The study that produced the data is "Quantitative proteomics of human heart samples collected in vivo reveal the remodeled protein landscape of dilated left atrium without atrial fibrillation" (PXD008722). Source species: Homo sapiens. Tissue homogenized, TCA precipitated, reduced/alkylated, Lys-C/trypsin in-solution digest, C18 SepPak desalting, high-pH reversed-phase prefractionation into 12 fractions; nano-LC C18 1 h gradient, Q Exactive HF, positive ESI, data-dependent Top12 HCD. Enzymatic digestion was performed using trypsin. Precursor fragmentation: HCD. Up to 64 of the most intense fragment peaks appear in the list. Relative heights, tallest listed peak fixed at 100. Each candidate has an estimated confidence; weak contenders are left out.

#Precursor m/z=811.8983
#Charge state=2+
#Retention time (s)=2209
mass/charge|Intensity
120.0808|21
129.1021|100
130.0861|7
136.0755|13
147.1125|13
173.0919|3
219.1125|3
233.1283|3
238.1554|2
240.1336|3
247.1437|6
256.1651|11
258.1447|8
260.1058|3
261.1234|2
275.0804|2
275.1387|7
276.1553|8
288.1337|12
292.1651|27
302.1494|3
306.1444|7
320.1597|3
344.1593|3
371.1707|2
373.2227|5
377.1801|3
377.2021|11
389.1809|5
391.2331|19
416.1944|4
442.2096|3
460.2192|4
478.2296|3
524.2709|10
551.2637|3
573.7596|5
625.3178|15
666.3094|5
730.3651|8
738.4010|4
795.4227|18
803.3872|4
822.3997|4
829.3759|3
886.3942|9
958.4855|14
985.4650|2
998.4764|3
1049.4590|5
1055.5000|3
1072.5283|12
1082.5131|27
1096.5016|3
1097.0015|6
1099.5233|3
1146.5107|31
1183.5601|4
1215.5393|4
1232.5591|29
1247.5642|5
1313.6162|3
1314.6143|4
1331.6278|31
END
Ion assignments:
| m/z | ion |
|---|---|
| 147.1125 | y1 |
| 276.1553 | y2 |
| 377.2021 | y3 |
| 524.2709 | y4 |
| 625.3178 | y5 |
| 738.4010 | y6 |
| 795.4227 | y7 |
| 958.4855 | y8 |
| 1072.5283 | y9 |
| 1232.5591 | y10 |
| 1331.6278 | y11 |
| 730.3651 | y12(2+) |
| 292.1651 | b2 |
| 391.2331 | b3 |
| 551.2637 | b4 |
| 998.4764 | b8 |
| 1099.5233 | b9 |
| 129.1021 | y1-H2O |
| 130.0861 | y1-NH3 |
| 258.1447 | y2-H2O |
| 1055.5000 | y9-NH3 |
| 1215.5393 | y10-NH3 |
| 1313.6162 | y11-H2O |
| 275.1387 | b2-NH3 |
| 373.2227 | b3-H2O |
| 803.3872 | precursor-NH3(2+) |
| 260.1058 | VC[Carbamidomethyl] internal |
| 275.0804 | C[Carbamidomethyl]N internal |
| 120.0808 | imm. F |
| 136.0755 | imm. Y |
| 1314.6143 | y11-H2O+i |
Leading candidate: YKVC[Carbamidomethyl]NYGLTFTQ[Deamidated]K, very high, 99%
Monoisotopic mass: 1621.7810 Da | Cleavages seen: 12 of 12 | Organism: Homo sapiens | Order not shown by the fragments: none